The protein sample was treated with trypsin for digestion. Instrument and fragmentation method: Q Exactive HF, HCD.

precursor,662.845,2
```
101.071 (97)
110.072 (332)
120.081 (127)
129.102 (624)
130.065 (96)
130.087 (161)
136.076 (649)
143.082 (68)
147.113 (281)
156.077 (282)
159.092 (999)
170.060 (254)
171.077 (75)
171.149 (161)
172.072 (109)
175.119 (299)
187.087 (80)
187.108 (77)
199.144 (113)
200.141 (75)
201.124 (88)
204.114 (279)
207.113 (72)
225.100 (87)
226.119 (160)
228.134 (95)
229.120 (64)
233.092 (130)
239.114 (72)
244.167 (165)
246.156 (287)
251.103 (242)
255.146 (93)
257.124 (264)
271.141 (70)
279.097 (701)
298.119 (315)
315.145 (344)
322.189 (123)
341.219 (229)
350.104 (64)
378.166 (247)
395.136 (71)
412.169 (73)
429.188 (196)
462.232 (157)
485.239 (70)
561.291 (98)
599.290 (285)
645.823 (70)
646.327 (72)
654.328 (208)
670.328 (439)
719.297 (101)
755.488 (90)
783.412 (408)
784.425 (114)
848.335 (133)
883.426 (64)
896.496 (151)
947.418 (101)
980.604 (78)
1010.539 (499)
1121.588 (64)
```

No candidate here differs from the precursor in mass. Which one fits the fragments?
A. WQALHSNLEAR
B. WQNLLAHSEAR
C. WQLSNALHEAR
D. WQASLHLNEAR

(B)

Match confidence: 99%
Assigned peaks:
ion	m/z
y(1)	175.119
y(2)	246.156
y(4)	462.232
y(5)	599.290
y(6)	670.328
y(7)	783.412
y(8)	896.496
y(9)	1010.539
b(2)	315.145
b(3)	429.188
y(10)-NH3++	561.291
b(2)-NH3	298.119
precursor-NH3++	654.328
int NL-CO	200.141
int HS	225.100
int NL	228.134
int LAH	322.189
int NLL	341.219
immonium Q	101.071
immonium H	110.072
immonium W	159.092